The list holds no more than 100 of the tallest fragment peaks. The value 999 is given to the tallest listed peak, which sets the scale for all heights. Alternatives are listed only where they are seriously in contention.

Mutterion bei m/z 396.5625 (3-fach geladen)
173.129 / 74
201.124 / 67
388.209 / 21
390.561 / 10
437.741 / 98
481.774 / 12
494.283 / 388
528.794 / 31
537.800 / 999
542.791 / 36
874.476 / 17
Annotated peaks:
874.476,y(7)
437.741,y(7)++
494.283,y(8)++
537.800,y(9)++
201.124,b(2)
528.794,y(9)-H2O++
173.129,a(2)
390.561,precursor-H2O+++
First choice: ISISERLQNK
Posterior probability: 0.90
Measured neutral mass: 1186.666 Da
Order taken from the database: S4-K10

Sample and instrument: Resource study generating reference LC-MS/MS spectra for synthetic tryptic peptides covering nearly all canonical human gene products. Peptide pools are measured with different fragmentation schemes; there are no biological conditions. The sample: run type: standard. Peptides were fragmented with HCD. Origin: chemical peptide synthesis.